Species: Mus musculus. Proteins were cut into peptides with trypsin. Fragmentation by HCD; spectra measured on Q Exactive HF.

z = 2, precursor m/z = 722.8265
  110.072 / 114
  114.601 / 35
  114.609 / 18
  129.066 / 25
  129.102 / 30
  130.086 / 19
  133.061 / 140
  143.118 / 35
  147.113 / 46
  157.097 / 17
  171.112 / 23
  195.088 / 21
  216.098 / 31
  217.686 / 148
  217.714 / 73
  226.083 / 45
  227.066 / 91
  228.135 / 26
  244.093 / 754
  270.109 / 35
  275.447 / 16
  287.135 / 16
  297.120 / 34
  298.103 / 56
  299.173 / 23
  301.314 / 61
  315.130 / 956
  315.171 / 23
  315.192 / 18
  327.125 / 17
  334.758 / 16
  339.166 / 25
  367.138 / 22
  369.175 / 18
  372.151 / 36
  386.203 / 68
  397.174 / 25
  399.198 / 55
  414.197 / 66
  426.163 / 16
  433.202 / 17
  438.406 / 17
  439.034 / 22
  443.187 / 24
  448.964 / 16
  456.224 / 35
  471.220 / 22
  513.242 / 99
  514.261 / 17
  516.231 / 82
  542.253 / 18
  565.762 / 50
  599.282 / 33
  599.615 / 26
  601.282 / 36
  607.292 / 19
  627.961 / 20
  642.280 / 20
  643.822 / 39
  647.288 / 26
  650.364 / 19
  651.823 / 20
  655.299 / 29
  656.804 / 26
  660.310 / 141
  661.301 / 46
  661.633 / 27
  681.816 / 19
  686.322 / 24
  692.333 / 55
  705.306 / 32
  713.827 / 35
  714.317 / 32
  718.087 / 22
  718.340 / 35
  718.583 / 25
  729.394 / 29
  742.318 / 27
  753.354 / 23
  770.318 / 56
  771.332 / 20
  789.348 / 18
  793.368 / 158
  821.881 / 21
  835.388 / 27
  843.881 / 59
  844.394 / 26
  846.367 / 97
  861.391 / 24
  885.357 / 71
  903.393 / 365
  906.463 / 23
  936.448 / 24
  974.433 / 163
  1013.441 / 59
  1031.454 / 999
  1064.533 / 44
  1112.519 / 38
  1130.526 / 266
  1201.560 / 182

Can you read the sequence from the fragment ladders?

The precursor appears at m/z 722.8265 with charge 2+; its neutral mass is 1443.638 Da.

y-ion series, C-terminus onward, starting at 19.018 (water plus a proton):
y1 147.113: +128.095 = K
y3 399.198: +252.085 = a gap, perhaps D + H
y4 456.224: +57.026 = G
y5 513.242: +57.018 = G
y6 660.310: +147.068 = F
y7 789.348: +129.038 = E
y8 846.367: +57.019 = G
y9 903.393: +57.026 = G
y10 974.433: +71.040 = A
y11 1031.454: +57.021 = G
y12 1130.526: +99.072 = V
y13 1201.560: +71.034 = A
MH+ - last y ion: 243.09 = a gap, perhaps D + Q, or E + N, or G + W

b-ion series, N-terminus onward, starting at 1.007 (a proton):
b2 244.093: +243.086 = a gap, perhaps D + Q, or E + N, or G + W
b3 315.130: +71.037 = A
b4 414.197: +99.067 = V
b5 471.220: +57.023 = G
b6 542.253: +71.033 = A
b7 599.282: +57.029 = G

These singly charged ions give only part of the sequence: [gap 243.086]AVGAGGEFGG[gap 252.085]K.

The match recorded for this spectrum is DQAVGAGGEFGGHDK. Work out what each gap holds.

243.086: DQ, 243.086 by calculation
252.085: HD, 252.086 by calculation
Peptide mass: 1443.638 Da (calculated).

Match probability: 99%
Peak annotations:
H immonium 110.072
GA internal 129.066
y1-H2O 129.102
y1-NH3 130.086
AV-CO internal 143.118
y1 147.113
VG internal 157.097
AV internal 171.112
GH internal 195.088
a2 216.098
b2-H2O 226.083
b2-NH3 227.066
AVG internal 228.135
b2 244.093
a3 287.135
b3-H2O 297.120
b3-NH3 298.103
QAV internal 299.173
b3 315.130
GGHD internal 367.138
a4 386.203
b4-NH3 397.174
y3 399.198
b4 414.197
y4 456.224
b5 471.220
y5 513.242
a6 514.261
y11 2+ 516.231
b6 542.253
y12 2+ 565.762
b7 599.282
y13 2+ 601.282
y14-NH3 2+ 656.804
y6 660.310
precursor-H2O 2+ 713.827
precursor-NH3 2+ 714.317
y7-H2O 771.332
y7 789.348
y8 846.367
y9 903.393
y10 974.433
y11-H2O 1013.441
y11 1031.454
y12-H2O 1112.519
y12 1130.526
y13 1201.560